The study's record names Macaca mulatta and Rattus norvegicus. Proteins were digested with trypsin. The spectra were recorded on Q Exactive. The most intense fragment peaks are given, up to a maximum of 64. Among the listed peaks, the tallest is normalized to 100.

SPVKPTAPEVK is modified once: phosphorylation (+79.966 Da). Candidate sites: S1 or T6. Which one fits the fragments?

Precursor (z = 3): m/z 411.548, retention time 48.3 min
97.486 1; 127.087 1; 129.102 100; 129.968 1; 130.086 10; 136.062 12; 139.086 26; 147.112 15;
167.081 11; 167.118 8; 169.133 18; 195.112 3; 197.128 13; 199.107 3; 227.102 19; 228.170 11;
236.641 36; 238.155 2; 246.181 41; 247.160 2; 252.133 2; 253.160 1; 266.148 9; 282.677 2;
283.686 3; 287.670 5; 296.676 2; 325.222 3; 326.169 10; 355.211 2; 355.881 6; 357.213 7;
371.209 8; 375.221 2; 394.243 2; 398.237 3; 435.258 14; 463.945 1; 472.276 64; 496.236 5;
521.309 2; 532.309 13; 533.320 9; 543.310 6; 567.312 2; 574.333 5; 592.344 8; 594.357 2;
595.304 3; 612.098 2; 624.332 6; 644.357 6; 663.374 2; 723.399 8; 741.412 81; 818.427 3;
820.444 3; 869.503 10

S1 bears the modification, and the peptide is S[Phospho]PVKPTAPEVK. The signal assigned to y8++ at 435.258, y7 at 741.412 and y8 at 869.503 is compatible with S1 and not with T6.

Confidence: 99%
Labelled peaks: 129.102 [y1-H2O], 741.412 [y7], 472.276 [y4], 246.181 [y2], 236.641 [y4++], 227.102 [int PE], 169.133 [int PV-CO], 147.112 [y1], 435.258 [y8++], 197.128 [int PV], 228.170 [y2-H2O], 167.081 [b2-H3PO4], 869.503 [y8], 326.169 [int PEV], 130.086 [y1-NH3], 533.320 [y10++], 266.148 [b3-H3PO4], 592.344 [b6-H3PO4], 723.399 [y7-H2O], 371.209 [y7++], 357.213 [y3-H2O], 543.310 [y5], 644.357 [y6], 355.881 [y10+++], 496.236 [int PTAPE], 199.107 [int PT], 325.222 [int PVK], 595.304 [int PTAPEV], 398.237 [int KPTA], 394.243 [b4-H3PO4], 375.221 [y3], 663.374 [b7-H3PO4], 594.357 [int PVKPTA], 296.676 [b6-H3PO4++]